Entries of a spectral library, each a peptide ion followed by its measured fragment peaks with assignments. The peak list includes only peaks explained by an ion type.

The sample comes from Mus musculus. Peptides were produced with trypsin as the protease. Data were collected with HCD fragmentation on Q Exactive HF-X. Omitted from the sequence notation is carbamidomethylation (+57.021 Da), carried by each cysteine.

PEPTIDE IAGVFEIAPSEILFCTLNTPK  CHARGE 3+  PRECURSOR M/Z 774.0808
102.055 150 imm. E
120.081 823 imm. F
129.103 822 y_1-H2O
147.113 490 y_1
242.151 251 b_3
244.165 305 y_2
313.224 187 a_4
341.219 180 b_4
345.217 227 y_3
490.747 188 y_8 2+
572.336 232 y_5
673.391 404 y_6
730.405 311 b_7
801.446 276 b_8
833.427 643 y_7
980.488 999 y_8
1093.554 398 y_9
1114.593 291 b_11
Estimated confidence: 99%

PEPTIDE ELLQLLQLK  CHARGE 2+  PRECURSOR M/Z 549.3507
102.056 305 a_1
129.103 999 y_1-H2O
130.086 313 y_1-NH3
147.113 556 y_1
215.139 460 a_2
225.124 119 b_2-H2O
243.134 310 b_2
260.197 294 y_2
338.207 107 b_3-H2O
355.235 219 internal LLQ
370.245 92 y_3-H2O
388.255 490 y_3
466.267 110 b_4-H2O
501.340 235 y_4
614.424 360 y_5
725.457 203 y_6-NH3
742.482 260 y_6
855.568 253 y_7
Estimated confidence: 99%

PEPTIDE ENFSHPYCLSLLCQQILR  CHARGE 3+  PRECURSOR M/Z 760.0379
101.071 246 imm. Q
102.056 183 a_1
110.072 393 imm. H
120.081 506 imm. F
133.043 276 imm. C(cam)
136.076 376 imm. Y
175.119 376 y_1
244.093 127 b_2
288.204 193 y_2
401.289 142 y_3
529.349 187 y_4
609.257 152 b_10-H2O 2+
657.407 337 y_5
800.405 104 y_6-NH3
817.437 999 y_6
930.523 561 y_7
1018.017 137 y_16 2+
1043.609 162 y_8
1130.651 163 y_9
1217.500 181 b_10-H2O
Estimated confidence: 90%

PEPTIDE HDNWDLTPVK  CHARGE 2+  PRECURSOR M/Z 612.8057
110.072 999 imm. H
129.102 891 y_1-H2O
130.086 327 y_1-NH3
147.113 608 y_1
159.092 310 imm. W
253.093 323 b_2
343.235 602 y_3
668.240 182 b_5
864.364 235 b_7-H2O
882.372 203 b_7
972.520 128 y_8
1087.538 183 y_9
Estimated confidence: 99%